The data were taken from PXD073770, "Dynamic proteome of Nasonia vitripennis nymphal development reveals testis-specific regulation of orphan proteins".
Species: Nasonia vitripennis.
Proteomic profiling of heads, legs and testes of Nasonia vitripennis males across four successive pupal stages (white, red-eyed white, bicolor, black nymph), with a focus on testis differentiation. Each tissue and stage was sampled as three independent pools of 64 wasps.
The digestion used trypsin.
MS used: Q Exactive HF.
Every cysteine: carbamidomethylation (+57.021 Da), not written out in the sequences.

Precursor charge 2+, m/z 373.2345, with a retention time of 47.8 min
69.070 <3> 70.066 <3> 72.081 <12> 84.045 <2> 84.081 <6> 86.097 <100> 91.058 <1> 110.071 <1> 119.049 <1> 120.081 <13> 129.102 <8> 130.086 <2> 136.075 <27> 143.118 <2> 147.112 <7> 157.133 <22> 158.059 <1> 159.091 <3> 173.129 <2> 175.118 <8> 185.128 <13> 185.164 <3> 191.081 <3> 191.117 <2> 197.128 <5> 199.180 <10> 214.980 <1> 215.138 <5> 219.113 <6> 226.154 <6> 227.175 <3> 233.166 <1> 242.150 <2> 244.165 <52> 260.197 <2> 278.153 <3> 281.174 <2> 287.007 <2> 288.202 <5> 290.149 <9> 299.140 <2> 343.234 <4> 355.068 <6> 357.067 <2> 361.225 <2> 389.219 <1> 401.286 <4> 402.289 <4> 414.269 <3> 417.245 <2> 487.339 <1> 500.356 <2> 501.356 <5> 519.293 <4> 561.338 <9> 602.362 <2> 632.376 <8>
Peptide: IAFAVPK
Match probability: 99%
Modifications: none
Elemental formula: C37H60N8O8
Precursor error: +1.4 ppm
Share of listed intensity explained: 70%
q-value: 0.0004
Observed mass: 744.454 Da
Stretches of unproven order: none
Fragment ions: 70.066 (imm. P), 72.081 (imm. V), 84.081 (imm. K-NH3), 86.097 (imm. L/I), 120.081 (imm. F), 129.102 (y1-H2O), 130.086 (y1-NH3), 147.112 (y1), 157.133 (a2), 185.128 (b2), 191.117 (internal AF-CO), 197.128 (internal VP), 219.113 (internal AF), 226.154 (y2-H2O), 244.165 (y2), 281.174 (y5++), 290.149 (internal AFA), 343.234 (y3), 389.219 (internal AFAV), 414.269 (y4), 561.338 (y5), 632.376 (y6)